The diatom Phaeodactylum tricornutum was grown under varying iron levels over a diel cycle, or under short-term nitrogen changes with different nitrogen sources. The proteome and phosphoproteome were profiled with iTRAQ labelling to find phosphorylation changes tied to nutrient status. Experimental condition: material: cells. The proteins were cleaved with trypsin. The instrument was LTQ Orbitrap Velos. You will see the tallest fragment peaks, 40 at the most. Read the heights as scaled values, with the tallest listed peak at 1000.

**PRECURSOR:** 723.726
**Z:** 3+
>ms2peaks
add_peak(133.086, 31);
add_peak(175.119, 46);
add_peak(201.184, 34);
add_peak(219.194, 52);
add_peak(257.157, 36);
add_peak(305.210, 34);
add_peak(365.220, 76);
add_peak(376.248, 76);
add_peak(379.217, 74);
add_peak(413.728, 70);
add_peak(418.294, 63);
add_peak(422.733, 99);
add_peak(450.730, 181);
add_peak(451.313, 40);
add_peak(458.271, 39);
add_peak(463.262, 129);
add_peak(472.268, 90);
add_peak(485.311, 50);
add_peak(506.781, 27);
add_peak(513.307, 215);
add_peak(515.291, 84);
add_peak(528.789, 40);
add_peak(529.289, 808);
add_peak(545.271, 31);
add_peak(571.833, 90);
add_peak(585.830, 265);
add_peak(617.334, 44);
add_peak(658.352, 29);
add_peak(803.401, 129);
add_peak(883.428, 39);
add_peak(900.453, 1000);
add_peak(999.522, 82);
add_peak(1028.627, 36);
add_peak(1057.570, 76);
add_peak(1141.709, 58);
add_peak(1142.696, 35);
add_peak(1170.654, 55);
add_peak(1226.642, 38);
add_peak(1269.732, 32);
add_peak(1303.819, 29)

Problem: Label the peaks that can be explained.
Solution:
y(1) +R 175.12
y(5) 617.33
y(7) +GE 803.40
y(8) +P 900.45
y(8)(2+) 450.73
y(9) +V 999.52
y(11) +NL 1226.64
b(1) +(+304.21)-A 376.25
b(2) +H 513.31
b(2)(2+) 257.16
b(4)(2+) +PF 379.22
b(5)(2+) +S 422.73
b(6)(2+) +V 472.27
b(7) +N 1057.57
b(7)(2+) 529.29
b(8) +L 1170.65
b(8)(2+) 585.83
b(9) +V 1269.73
y(8)-NH3 883.43
b(5)-H2O(2+) 413.73
b(6)-H2O(2+) 463.26
a(2) 485.31
internal PFSVN 545.27
internal PFSVNL 658.35
tag ion 305.21

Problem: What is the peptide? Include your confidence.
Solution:
1) (+304.21)-AHPFSVNLVPGESNQLR (0.99)

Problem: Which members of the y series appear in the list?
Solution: y1, y5, y7, y8, y9 and y11.

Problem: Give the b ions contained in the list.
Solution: b1, b2, b4, b5, b6, b7, b8 and b9.

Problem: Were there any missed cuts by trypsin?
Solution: Missed cleavages: none.

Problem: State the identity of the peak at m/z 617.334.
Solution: Peak at m/z 617.334, assigned y(5): the last 5 residues (SNQLR), charge 1+.